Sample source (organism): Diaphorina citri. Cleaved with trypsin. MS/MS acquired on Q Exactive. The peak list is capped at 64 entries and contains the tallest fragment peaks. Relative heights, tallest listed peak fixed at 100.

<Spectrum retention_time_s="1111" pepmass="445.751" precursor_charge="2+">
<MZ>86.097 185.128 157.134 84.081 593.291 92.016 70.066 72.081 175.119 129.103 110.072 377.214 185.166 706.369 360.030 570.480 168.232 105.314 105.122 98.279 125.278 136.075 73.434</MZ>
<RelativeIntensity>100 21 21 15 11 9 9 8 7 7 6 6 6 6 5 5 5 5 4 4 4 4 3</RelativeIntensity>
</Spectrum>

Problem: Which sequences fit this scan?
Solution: IAITDTTR (very strong, 98%)

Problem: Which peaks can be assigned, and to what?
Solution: 86.097 -> imm L/I | 185.128 -> b2 | 157.134 -> a2 | 593.291 -> y5 | 175.119 -> y1 | 377.214 -> y3 | 706.369 -> y6

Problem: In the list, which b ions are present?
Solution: b2.

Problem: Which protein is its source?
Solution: LOW QUALITY PROTEIN: twitchin-like (LOC103512392, A0A3Q0IZK0), residues 4610 to 4617.